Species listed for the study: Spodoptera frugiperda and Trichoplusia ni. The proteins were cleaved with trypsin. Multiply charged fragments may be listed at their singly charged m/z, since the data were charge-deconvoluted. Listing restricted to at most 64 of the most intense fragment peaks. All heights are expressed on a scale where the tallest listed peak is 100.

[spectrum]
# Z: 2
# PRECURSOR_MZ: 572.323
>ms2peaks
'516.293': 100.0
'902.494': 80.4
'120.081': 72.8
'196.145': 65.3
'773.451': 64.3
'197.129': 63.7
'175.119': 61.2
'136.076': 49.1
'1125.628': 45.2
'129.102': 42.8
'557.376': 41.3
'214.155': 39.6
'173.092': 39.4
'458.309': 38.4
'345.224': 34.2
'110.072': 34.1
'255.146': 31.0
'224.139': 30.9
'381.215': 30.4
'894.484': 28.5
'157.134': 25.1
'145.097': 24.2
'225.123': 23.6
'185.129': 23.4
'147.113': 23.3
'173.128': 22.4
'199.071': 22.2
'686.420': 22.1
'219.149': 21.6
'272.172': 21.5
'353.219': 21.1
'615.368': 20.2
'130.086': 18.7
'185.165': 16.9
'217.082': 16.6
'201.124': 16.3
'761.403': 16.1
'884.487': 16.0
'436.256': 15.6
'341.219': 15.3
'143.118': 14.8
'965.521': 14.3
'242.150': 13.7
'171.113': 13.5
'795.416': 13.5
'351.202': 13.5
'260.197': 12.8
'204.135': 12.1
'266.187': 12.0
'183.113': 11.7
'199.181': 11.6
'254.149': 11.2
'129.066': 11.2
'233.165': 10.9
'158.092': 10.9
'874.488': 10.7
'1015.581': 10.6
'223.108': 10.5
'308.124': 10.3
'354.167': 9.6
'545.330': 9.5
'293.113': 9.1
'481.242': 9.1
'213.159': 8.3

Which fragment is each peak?
mz,ion
175.12,y1 +R
345.22,y3 +GL
458.31,y4 +L
557.38,y5 +V
686.42,y6 +E
773.45,y7 +S
902.49,y8 +E
1015.58,y9 +L
242.15,b2 +QL
158.09,y1-NH3
884.49,y8-H2O
224.14,b2-H2O
225.12,b2-NH3
354.17,b3-NH3
214.16,a2

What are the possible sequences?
{"QLESEVLGLR": 0.99}

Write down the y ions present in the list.
y1, y3, y4, y5, y6, y7, y8 and y9.

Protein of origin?
Rab GTPase-binding effector protein 1 isoform X1 (LOC118269293, A0A9R0EK06, Spodoptera frugiperda), residues 66 to 75; number of other genes with the same peptide: 2.

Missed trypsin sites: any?
Zero missed sites.